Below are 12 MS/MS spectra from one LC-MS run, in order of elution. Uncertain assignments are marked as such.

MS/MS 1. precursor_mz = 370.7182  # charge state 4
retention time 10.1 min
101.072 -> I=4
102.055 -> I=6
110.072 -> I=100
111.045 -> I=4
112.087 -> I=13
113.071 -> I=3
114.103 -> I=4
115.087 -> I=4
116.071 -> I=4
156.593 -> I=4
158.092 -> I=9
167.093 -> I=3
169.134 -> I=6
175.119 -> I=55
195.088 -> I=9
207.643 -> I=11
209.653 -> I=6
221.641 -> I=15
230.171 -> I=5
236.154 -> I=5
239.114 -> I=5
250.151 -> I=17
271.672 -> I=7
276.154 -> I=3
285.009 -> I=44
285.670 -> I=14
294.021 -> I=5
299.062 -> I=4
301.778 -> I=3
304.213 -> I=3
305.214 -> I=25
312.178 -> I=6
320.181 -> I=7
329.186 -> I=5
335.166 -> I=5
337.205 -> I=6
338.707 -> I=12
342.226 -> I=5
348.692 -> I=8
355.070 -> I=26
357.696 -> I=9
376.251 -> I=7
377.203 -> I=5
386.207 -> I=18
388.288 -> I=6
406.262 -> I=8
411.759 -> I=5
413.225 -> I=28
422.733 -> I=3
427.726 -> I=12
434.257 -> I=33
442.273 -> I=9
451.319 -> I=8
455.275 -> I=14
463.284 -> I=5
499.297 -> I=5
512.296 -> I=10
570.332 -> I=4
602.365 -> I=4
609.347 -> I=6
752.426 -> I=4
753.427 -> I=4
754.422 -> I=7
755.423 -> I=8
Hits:
1. (tmtpro)-EHSSQK(tmtpro)R	moderate, 80%
Peak identities: 101.07 imm Q, 102.06 imm E, 110.07 imm H, 112.09 imm R-NH3, 158.09 y1-NH3, 175.12 y1, 304.21 y2++, 305.21 intact tag, 406.26 a1, 411.76 y4++, 434.26 b1, 455.28 y5++
Probable co-eluting peptide: (tmtpro)-HGASGGTPVTHR [z=4] - 312.18 y2, 413.23 y3, 499.30 b2, 512.30 y4, 570.33 b3, 609.35 y5

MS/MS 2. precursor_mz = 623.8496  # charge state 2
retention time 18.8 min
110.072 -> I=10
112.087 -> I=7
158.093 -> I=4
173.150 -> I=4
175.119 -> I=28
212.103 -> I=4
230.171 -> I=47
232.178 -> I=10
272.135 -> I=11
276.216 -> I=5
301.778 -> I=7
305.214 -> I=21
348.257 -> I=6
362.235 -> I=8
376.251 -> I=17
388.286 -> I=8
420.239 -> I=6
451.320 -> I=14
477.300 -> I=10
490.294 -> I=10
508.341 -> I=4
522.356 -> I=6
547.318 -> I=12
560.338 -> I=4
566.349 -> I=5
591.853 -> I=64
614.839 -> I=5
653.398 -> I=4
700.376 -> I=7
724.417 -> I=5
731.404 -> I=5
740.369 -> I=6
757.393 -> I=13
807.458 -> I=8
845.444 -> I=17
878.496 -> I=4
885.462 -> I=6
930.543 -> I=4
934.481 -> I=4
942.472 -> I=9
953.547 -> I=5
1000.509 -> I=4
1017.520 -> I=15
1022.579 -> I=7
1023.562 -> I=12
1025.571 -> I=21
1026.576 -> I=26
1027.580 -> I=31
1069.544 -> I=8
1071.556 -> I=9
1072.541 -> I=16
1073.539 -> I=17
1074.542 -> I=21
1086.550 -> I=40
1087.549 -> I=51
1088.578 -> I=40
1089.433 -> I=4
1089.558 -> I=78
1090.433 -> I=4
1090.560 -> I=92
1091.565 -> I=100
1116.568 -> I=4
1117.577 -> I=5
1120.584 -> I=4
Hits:
1. (tmtpro)-GQGPSGGLNR	moderate, 80%
Peak identities: 112.09 imm R-NH3, 158.09 y1-NH3, 175.12 y1, 272.14 y2-NH3, 305.21 intact tag, 362.24 b1, 490.29 b2, 547.32 b3, 614.84 prec-H2O++, 700.38 y7, 731.40 b5, 740.37 y8-NH3, 757.39 y8, 845.44 b7, 885.46 y9

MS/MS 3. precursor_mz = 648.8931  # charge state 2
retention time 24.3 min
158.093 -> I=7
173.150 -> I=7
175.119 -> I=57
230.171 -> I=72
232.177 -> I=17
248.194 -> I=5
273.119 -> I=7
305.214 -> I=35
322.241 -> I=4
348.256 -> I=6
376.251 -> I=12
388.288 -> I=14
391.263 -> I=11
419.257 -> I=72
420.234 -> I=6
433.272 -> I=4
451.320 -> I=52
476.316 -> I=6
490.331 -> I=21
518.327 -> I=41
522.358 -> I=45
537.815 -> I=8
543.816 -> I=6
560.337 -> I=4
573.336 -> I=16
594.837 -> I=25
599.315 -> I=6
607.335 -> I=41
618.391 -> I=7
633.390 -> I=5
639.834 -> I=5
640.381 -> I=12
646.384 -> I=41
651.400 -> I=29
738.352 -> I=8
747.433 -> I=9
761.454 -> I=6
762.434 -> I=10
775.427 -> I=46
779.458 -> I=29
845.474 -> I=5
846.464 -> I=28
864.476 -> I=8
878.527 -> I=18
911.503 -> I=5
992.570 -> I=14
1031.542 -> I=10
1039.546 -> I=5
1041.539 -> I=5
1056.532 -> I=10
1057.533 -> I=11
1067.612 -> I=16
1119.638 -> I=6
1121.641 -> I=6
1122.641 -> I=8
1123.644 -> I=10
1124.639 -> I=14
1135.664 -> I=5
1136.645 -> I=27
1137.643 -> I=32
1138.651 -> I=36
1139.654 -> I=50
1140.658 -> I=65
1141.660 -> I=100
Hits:
1. (tmtpro)-AAAQEAK(tmtpro)	moderate, 70%
Peak identities: 305.21 intact tag, 348.26 a1, 376.25 b1, 451.32 y1, 490.33 a3, 518.33 b3, 522.36 y2, 618.39 a4, 633.39 y3-H2O, 640.38 prec-NH3++, 646.38 b4, 651.40 y3, 747.43 a5, 761.45 y4-H2O, 762.43 y4-NH3, 775.43 b5, 779.46 y4, 846.46 b6

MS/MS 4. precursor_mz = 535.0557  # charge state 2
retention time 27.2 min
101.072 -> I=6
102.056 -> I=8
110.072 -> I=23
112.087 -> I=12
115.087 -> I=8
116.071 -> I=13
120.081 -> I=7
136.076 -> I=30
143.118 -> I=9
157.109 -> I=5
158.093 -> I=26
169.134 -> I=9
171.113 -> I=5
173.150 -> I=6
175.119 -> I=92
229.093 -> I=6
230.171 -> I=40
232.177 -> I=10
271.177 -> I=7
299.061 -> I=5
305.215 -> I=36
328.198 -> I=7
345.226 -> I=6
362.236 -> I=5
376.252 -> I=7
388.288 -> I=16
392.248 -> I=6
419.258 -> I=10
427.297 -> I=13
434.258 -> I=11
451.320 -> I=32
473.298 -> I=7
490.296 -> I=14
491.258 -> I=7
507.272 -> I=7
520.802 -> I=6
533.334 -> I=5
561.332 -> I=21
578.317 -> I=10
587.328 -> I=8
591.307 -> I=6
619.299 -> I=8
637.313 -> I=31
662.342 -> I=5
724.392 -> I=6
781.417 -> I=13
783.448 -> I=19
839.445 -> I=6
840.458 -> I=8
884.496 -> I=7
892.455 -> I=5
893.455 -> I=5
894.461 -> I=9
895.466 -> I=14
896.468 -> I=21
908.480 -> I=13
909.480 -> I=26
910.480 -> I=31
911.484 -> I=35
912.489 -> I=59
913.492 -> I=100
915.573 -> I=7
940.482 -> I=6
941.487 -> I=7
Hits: unassigned

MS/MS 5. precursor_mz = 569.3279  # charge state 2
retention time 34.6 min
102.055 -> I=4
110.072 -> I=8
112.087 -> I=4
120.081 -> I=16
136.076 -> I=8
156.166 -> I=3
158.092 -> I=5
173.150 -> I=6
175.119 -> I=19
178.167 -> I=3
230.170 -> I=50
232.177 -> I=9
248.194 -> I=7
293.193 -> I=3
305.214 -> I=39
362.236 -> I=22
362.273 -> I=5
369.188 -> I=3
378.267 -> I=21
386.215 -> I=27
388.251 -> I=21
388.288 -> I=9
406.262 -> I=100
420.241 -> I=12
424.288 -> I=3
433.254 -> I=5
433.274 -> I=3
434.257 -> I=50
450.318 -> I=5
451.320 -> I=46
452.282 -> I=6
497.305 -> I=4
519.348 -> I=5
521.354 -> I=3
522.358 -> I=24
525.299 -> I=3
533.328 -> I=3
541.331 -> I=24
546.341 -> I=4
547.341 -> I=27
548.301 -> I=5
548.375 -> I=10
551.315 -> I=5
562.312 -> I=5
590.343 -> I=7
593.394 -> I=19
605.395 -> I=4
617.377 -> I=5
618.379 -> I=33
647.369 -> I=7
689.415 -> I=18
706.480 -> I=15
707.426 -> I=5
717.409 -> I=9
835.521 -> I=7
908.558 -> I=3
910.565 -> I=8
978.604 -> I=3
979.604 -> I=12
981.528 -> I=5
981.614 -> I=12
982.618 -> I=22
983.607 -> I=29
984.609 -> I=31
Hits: no confident match

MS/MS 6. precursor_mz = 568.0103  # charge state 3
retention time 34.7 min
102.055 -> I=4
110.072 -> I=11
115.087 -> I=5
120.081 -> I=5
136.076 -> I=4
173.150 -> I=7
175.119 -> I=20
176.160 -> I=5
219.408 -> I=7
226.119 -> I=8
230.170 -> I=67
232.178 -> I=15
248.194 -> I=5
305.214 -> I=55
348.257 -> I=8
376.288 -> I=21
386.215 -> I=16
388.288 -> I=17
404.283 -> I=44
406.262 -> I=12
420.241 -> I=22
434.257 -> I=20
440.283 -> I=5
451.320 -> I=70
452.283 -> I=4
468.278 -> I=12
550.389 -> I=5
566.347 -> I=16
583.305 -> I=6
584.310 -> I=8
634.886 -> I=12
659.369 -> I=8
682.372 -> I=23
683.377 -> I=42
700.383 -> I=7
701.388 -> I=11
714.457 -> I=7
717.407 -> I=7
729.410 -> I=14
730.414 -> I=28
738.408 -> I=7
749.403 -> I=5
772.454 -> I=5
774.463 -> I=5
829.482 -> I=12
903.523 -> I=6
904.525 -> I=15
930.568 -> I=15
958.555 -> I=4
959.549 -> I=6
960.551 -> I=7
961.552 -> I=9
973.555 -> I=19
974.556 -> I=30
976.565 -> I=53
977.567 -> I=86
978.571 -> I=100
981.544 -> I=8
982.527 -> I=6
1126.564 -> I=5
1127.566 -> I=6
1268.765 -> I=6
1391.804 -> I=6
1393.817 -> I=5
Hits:
1. (tmtpro)-EPQLPPK(tmtpro)ER	low, 40%
Peak identities: 102.06 imm E, 175.12 y1, 305.21 intact tag, 406.26 a1, 434.26 b1, 634.89 y8++, 659.37 b3, 772.45 b4, 930.57 y5, 1268.77 y8

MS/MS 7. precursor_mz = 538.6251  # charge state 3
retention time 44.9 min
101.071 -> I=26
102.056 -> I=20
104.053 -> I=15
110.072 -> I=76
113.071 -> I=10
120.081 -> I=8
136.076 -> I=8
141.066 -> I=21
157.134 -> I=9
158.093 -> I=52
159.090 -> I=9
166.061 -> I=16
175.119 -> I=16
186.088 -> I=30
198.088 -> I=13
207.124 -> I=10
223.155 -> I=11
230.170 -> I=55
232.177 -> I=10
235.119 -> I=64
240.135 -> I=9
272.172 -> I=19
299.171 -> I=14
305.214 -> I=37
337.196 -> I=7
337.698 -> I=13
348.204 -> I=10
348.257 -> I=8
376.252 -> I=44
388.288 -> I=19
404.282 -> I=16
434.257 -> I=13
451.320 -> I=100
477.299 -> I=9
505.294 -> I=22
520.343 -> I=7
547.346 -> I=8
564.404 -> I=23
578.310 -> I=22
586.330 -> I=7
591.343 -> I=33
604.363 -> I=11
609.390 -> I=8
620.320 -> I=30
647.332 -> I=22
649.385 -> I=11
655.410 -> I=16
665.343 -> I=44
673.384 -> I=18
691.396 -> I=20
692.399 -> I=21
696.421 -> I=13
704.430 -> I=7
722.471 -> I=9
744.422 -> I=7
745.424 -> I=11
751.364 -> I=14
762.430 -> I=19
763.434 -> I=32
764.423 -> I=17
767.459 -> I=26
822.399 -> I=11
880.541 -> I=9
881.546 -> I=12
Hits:
1. (tmtpro)-AEDMAHGFK(tmtpro)	high, 90%
PTMs: a TMTpro tag on the N-terminus and a TMTpro tag on K9
Precursor mass error: +0.4 ppm
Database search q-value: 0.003
Peak identities: 102.06 imm E, 104.05 imm M, 110.07 imm H, 120.08 imm F, 305.21 intact tag, 348.26 a1, 376.25 b1, 451.32 y1, 477.30 a2, 505.29 b2, 620.32 b3, 655.41 y3, 751.36 b4, 822.40 b5

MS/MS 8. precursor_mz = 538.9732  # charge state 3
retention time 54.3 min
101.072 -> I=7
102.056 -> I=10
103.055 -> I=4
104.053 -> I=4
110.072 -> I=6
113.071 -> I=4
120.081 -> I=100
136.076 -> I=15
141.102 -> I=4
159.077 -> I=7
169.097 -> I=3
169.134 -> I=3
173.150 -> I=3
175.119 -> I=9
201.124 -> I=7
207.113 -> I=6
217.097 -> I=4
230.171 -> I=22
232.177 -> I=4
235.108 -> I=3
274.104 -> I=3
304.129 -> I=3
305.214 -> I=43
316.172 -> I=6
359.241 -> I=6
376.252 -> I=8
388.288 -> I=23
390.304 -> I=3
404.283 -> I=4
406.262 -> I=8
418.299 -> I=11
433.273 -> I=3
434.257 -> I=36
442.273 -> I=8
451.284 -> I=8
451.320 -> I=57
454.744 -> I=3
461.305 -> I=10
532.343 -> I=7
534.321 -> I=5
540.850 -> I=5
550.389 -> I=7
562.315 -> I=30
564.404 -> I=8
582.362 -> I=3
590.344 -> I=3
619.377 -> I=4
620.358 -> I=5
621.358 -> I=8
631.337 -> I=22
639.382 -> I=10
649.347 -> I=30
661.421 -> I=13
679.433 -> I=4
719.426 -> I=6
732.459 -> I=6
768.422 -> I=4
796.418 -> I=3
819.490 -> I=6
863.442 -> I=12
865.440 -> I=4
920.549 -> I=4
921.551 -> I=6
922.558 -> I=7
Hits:
1. (tmtpro)-INSEDIGMK(tmtpro)	high, 95%
PTMs: a TMTpro tag on the N-terminus and a TMTpro tag on K9
Precursor mass error: +2.1 ppm
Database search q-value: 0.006
Peak identities: 102.06 imm E, 104.05 imm M, 305.21 intact tag, 390.30 a1, 418.30 b1, 451.32 y1, 532.34 b2, 582.36 y2, 619.38 b3, 639.38 y3, 863.44 b5

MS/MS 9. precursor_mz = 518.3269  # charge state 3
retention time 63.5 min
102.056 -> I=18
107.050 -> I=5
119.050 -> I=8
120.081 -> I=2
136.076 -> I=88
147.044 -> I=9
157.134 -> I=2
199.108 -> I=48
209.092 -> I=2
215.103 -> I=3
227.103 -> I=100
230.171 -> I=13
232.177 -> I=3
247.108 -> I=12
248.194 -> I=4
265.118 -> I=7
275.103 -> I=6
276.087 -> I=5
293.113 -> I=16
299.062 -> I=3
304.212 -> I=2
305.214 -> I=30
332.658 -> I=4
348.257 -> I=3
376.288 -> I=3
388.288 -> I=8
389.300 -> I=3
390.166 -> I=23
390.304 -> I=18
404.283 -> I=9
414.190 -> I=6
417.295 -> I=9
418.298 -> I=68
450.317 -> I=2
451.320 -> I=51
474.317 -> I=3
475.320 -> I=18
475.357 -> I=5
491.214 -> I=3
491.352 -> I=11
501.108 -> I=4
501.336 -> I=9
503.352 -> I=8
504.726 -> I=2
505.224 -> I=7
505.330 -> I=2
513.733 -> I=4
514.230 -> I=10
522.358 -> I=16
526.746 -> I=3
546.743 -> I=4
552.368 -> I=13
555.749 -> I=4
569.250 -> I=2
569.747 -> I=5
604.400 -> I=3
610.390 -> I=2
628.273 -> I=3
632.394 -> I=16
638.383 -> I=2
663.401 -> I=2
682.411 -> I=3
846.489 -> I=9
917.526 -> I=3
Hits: not identified

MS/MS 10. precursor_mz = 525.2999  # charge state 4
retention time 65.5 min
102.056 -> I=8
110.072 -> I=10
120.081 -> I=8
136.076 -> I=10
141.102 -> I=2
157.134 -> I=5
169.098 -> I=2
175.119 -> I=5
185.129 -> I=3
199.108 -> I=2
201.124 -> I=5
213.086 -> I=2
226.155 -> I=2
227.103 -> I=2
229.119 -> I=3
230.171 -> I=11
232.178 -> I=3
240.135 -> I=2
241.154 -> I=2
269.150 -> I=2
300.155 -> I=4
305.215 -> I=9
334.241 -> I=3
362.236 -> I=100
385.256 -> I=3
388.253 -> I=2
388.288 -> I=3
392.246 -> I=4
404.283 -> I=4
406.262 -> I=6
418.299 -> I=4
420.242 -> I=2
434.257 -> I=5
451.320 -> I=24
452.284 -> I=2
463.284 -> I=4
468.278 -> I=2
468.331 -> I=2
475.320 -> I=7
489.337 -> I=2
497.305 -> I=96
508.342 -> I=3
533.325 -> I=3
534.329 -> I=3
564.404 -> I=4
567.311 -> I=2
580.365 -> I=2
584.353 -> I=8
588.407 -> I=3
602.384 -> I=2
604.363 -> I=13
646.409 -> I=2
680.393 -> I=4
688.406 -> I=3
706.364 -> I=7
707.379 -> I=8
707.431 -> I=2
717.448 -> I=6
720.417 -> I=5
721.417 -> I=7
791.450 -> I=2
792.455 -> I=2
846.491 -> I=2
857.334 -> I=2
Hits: no confident match

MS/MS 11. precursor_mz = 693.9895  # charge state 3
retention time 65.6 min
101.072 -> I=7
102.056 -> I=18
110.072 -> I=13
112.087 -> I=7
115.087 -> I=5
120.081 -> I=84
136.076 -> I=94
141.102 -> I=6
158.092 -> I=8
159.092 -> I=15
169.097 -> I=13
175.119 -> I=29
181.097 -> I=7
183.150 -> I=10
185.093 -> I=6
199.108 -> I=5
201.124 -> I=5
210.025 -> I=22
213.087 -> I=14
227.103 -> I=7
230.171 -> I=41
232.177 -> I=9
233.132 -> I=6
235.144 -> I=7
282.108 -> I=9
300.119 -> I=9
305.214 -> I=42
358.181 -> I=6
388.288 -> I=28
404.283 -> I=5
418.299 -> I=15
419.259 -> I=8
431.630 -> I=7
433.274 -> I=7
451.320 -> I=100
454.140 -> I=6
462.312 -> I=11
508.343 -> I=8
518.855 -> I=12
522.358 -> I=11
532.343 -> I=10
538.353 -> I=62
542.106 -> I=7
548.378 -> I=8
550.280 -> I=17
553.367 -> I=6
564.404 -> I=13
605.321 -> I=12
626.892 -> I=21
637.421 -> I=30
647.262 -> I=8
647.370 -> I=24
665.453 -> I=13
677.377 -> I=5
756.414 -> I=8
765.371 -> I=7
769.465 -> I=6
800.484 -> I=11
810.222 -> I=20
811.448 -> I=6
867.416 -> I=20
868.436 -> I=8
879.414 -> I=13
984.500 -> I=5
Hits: no peptide assigned

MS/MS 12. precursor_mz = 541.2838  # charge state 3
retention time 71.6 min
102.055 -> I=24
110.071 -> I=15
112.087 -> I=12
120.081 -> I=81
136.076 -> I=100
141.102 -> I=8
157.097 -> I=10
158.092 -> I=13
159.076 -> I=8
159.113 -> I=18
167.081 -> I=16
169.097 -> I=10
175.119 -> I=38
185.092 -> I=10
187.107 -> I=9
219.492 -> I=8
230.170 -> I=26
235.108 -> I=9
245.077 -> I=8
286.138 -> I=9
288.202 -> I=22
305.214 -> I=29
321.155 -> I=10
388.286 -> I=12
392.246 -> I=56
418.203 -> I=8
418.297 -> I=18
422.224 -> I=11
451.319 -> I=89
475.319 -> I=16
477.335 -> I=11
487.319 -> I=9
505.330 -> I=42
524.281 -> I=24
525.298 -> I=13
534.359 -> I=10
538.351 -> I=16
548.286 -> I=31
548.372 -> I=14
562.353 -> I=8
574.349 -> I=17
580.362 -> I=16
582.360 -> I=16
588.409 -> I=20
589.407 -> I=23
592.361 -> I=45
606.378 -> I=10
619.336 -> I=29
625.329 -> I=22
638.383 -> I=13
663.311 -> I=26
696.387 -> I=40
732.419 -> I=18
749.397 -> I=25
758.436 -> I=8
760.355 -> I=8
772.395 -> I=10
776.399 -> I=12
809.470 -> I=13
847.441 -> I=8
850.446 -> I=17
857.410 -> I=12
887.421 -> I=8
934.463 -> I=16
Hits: unidentified

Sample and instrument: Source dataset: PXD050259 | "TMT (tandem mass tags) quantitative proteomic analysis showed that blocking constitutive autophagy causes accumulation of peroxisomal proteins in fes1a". This sample is of Arabidopsis thaliana origin. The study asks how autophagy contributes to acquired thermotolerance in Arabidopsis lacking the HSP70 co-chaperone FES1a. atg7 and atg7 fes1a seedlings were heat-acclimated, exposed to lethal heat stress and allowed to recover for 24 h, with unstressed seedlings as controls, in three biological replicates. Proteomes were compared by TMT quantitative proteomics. Sample conditions: material: seedlings; medium: MS solid medium. The digest was prepared with trypsin. Measured on Q Exactive HF (HCD).